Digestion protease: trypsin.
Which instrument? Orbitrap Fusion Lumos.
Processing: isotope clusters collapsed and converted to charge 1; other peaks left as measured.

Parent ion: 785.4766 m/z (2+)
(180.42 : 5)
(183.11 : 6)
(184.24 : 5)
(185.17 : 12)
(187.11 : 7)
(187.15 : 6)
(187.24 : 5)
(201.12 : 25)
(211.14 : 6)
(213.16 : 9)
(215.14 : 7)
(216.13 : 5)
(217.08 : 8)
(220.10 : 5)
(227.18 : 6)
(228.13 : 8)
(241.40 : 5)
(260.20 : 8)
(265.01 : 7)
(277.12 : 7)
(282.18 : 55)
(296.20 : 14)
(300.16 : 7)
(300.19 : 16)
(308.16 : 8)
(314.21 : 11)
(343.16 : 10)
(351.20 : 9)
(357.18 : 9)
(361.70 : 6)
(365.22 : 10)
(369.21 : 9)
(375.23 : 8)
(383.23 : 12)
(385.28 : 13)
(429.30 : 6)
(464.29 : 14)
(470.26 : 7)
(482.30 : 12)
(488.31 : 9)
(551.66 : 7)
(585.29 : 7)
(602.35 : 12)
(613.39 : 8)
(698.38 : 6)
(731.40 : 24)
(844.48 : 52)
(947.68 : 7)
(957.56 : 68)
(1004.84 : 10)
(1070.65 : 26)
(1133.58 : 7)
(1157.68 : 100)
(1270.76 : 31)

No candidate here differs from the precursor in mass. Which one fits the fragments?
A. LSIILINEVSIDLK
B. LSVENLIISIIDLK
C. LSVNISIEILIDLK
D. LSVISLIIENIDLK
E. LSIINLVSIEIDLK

Answer D: LSVISLIIENIDLK. A count of matched b and y ions gives 5 for A, 6 for B, 6 for C, 13 for D and 5 for E.

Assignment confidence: 0.99
Assignments: b2-H2O 183.11, VI-CO internal 185.17, SV internal 187.11, b2 201.12, VI internal 213.16, LI internal 227.18, NI internal 228.13, y2 260.20, b3-H2O 282.18, ISL-H2O internal 296.20, b3 300.19, ISL internal 314.21, NID internal 343.16, IEN internal 357.18, y3 375.23, IIEN internal 470.26, b5-H2O 482.30, y4 488.31, y5 602.35, b6 613.39, y6 731.40, y7 844.48, y8 957.56, y9 1070.65, y10 1157.68, y11 1270.76